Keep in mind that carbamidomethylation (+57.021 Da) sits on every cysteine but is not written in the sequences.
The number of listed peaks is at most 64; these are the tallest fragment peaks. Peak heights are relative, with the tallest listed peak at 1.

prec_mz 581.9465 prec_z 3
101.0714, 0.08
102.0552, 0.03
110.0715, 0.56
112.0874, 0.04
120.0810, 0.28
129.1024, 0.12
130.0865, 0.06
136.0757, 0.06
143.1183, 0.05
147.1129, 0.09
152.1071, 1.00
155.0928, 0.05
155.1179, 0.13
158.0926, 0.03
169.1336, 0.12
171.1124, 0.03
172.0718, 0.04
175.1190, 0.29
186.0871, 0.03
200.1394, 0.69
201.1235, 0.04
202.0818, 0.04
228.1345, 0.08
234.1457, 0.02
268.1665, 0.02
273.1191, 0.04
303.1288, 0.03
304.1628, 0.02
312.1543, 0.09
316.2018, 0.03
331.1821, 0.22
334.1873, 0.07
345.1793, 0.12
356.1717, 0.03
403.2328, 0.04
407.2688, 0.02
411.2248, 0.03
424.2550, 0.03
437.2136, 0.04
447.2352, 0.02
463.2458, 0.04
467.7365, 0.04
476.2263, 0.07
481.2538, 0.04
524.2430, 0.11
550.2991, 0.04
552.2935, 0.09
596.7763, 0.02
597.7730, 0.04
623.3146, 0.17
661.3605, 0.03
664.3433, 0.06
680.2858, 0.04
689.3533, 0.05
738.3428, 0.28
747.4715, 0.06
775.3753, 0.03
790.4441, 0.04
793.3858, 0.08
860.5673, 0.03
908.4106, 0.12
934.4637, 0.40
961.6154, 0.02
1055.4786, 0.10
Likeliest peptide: HK[Crotonyl]FAHFDENFVER [99%]
Calculated mass: 1742.8165 Da
Precursor error: +0.7 ppm
Intensity explained: 34%
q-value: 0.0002
Protein's organism: Escherichia coli
Precursor neutral mass: 1742.818 Da
Ion assignments:
102.0552  E immonium
110.0715  H immonium
112.0874  R-NH3 immonium
120.0810  F immonium
158.0926  y1-NH3
175.1190  y1
304.1628  y2
334.1873  b2
345.1793  b5++
356.1717  FAH internal
403.2328  y3
463.2458  b3-H2O
476.2263  b7++
481.2538  b3
550.2991  y4
552.2935  b4
596.7763  y9++
597.7730  b9++
661.3605  a5
664.3433  y5
689.3533  b5
775.3753  y6-H2O
793.3858  y6
908.4106  y7
1055.4786  y8

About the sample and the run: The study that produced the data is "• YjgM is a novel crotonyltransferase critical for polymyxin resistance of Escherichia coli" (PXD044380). The sample under study is from Escherichia coli. Conditions of this sample: material: whole-cell protein; genotype: wild type; extract: crotonyl-lysine peptide enrichment. Protease for the digest: trypsin. Fragmentation was carried out by HCD, with Q Exactive as the instrument.